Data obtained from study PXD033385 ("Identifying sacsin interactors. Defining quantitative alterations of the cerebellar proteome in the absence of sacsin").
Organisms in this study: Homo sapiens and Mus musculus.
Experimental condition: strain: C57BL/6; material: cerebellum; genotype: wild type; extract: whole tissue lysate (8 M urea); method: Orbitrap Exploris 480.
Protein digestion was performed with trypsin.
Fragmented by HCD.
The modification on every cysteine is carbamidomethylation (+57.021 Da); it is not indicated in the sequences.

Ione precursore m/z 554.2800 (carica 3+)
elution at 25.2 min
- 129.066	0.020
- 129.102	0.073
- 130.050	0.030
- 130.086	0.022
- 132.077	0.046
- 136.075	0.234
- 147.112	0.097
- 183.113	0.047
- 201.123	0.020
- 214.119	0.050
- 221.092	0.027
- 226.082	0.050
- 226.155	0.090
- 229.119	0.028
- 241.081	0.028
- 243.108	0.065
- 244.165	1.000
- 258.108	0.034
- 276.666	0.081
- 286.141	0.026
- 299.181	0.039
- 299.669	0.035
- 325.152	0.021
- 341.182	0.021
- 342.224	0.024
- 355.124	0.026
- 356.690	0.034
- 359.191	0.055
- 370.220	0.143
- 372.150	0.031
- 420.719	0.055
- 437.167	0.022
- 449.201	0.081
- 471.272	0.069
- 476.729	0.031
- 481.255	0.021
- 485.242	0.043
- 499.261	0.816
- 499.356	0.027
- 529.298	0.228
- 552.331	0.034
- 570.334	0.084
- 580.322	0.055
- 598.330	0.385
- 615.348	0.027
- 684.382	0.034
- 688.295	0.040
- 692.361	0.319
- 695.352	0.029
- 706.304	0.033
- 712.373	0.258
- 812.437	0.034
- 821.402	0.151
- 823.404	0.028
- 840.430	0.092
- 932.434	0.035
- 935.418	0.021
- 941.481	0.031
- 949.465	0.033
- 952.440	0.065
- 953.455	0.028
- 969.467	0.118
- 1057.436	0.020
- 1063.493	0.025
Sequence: RAAAEVNQEYGLDPK 0.99
Chemical formula: C71H113N21O25
Theoretical neutral mass: 1659.8216 Da
Intensity explained: 88%
Protein: Fumarate hydratase, mitochondrial (Fh, P97807)
Location: 98-112
Species: Mus musculus
Interpreted peaks:
147.112	y(1)
244.165	y(2)
359.191	y(3)
529.298	y(5)
692.361	y(6)
821.402	y(7)
949.465	y(8)
299.181	b(3)
370.220	b(4)
499.261	b(5)
598.330	b(6)
299.669	b(6)^2
712.373	b(7)
356.690	b(7)^2
840.430	b(8)
420.719	b(8)^2
969.467	b(9)
485.242	b(9)^2
129.102	y(1)-H2O
130.086	y(1)-NH3
226.155	y(2)-H2O
341.182	y(3)-H2O
932.434	y(8)-NH3
481.255	b(5)-H2O
580.322	b(6)-H2O
695.352	b(7)-NH3
823.404	b(8)-NH3
952.440	b(9)-NH3
476.729	b(9)-NH3^2
342.224	a(4)
570.334	a(6)
684.382	a(7)
812.437	a(8)
941.481	a(9)
201.123	internal EV-CO
214.119	internal VN
221.092	internal YG
229.119	internal EV
243.108	internal NQ
258.108	internal QE
286.141	internal GLD
372.150	internal NQE
449.201	internal YGLD
136.075	imm Y